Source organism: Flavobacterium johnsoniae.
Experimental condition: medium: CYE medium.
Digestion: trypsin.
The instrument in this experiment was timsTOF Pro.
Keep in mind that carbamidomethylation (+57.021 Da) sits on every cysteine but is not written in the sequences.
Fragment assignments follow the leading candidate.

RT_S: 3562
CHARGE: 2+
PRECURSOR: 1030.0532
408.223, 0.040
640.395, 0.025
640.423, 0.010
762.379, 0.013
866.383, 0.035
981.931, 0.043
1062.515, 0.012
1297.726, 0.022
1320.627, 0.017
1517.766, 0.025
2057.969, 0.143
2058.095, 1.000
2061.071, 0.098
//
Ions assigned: 408.223 (y3) | 762.379 (y6) | 1062.515 (y9) | 1517.766 (y13) | 640.395 (b6) | 2058.095 (parent)
Likeliest peptide: LLISNVVEQDGKEPQFNK at M+1 (probable, 90%)
Mods: none
Chemical formula: C91H148N24O30
Bond coverage: 5 of 17
Measured neutral mass: 2058.092 Da (M+1 peak)
Residues whose order the peaks leave open: L1-N5, V7-Q9, D10-K12, E13-Q15, F16-K18